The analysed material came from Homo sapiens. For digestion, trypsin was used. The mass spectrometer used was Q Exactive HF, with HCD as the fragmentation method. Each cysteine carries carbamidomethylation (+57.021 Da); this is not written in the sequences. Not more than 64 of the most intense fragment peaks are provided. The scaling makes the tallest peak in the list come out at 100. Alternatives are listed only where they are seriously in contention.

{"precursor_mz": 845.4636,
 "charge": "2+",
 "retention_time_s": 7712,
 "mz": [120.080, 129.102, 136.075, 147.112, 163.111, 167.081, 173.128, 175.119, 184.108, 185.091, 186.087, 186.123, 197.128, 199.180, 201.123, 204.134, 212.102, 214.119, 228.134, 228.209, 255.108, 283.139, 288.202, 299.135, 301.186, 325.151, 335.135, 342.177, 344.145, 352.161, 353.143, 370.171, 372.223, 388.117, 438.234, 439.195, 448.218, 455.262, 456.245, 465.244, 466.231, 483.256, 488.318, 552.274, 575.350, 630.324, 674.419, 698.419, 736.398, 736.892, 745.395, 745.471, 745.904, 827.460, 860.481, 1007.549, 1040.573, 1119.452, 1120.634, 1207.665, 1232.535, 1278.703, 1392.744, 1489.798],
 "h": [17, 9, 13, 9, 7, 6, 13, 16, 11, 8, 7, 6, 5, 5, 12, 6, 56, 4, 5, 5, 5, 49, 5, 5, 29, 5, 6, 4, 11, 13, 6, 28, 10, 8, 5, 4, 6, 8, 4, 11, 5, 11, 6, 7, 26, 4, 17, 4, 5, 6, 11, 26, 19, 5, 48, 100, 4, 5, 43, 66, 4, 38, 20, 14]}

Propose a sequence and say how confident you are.
ISPNASLFDAVSSLIR (99%)

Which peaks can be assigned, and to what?
120.080 (imm(F)), 167.081 (internal-SP-H2O), 173.128 (a2), 175.119 (y1), 184.108 (internal-PN-CO), 185.091 (internal-SP), 186.087 (internal-NA), 201.123 (b2), 212.102 (internal-PN), 283.139 (internal-PNA), 288.202 (y2), 299.135 (internal-SPN), 370.171 (internal-SPNA), 455.262 (a5), 465.244 (b5-H2O), 466.231 (b5-NH3), 483.256 (b5), 488.318 (y4), 552.274 (b6-H2O), 575.350 (y5), 630.324 (internal-PNASLF), 674.419 (y6), 736.398 (y14-H2O++), 736.892 (y14-NH3++), 860.481 (y8), 1007.549 (y9), 1120.634 (y10), 1207.665 (y11), 1278.703 (y12), 1392.744 (y13), 1489.798 (y14)

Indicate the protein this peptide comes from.
5'-AMP-activated protein kinase subunit gamma-1 (PRKAG1, P54619), residues 132 to 147.

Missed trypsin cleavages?
It has none.